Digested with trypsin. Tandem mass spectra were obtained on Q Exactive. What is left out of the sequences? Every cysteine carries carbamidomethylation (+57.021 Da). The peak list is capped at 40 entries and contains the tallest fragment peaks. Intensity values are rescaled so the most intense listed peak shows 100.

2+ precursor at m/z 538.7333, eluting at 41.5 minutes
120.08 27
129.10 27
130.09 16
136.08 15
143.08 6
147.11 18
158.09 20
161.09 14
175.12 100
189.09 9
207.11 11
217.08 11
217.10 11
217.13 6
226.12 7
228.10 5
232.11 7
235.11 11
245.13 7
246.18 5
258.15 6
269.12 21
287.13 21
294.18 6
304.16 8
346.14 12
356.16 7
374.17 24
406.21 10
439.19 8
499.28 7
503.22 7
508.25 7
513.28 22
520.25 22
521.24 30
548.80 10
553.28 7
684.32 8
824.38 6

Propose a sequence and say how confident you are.
TSGM[Oxidation]MFCVK - 95%

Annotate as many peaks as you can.
120.08	immonium F
129.10	y1-H2O
130.09	y1-NH3
147.11	y1
161.09	a2
189.09	b2
228.10	b3-H2O
246.18	y2
406.21	y3
553.28	y4
684.32	y5
824.38	y7-CH4SO